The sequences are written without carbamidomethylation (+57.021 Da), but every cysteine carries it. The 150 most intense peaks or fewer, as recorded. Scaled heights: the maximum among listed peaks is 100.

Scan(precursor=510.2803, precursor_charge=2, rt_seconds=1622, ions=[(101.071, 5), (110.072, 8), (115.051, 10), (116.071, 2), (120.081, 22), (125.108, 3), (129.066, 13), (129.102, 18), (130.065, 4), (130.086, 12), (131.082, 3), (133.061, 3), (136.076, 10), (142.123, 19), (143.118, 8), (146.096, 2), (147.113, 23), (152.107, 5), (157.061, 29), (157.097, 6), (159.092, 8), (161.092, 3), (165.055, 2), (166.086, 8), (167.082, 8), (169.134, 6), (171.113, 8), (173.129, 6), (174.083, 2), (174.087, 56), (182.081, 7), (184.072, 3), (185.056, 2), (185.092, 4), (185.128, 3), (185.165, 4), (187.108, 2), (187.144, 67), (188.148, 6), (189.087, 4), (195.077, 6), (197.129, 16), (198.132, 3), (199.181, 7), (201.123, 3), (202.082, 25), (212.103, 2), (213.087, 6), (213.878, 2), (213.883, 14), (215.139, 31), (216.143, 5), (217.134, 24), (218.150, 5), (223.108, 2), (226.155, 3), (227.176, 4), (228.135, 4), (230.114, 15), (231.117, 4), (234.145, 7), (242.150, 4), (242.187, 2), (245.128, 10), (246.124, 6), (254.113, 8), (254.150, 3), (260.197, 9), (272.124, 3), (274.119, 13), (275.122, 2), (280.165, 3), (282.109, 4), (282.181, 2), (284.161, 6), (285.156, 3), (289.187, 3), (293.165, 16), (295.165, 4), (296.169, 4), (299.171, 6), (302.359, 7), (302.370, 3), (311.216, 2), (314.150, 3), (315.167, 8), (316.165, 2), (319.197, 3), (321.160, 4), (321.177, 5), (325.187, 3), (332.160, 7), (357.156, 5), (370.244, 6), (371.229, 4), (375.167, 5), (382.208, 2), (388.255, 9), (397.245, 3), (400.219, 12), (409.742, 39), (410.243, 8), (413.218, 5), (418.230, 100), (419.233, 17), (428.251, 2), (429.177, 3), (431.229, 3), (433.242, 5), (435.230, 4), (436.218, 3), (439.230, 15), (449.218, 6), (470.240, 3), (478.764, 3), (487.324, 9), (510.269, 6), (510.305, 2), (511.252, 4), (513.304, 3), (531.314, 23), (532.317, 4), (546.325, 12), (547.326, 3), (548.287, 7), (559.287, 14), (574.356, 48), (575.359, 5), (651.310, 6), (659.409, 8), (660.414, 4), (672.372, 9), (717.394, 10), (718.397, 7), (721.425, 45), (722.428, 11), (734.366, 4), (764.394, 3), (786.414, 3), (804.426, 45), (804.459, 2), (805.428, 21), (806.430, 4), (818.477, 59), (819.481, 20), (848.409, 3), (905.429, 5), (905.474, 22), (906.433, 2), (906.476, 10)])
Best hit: NSPFSVQIK, near certain, 99%
PTMs: none; Explained intensity: 34%; Backbone bonds with an ion: 7 of 8; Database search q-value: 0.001
Fragment assignments: imm Q (101.07) | imm F (120.08) | y(1)-18 (129.10) | y(1)-17 (130.09) | y(1) (147.11) | a(2) (174.09) | b(2)-18 (184.07) | b(2)-17 (185.06) | b(2) (202.08) | y(2)-18 (242.19) | y(2) (260.20) | b(3)-17 (282.11) | SPF-18 internal (314.15) | SVQ internal (315.17) | SPF internal (332.16) | y(3)-18 (370.24) | y(3)-17 (371.23) | y(3) (388.26) | y(7)(2+) (409.74) | y(7)(2+) isotope (410.24) | SVQI internal (428.25) | b(4)-17 (429.18) | PFSV internal (431.23) | y(4) (487.32) | PFSVQ internal (559.29) | y(5) (574.36) | y(5) isotope (575.36) | PFSVQI internal (672.37) | y(6) (721.43) | y(6) isotope (722.43) | y(7) (818.48) | y(7) isotope (819.48)

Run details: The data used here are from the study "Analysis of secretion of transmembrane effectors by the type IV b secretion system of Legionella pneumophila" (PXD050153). Origin (species): Legionella pneumophila. Enzyme used for proteolysis: trypsin. The spectra come from Q Exactive, and fragmentation was by HCD.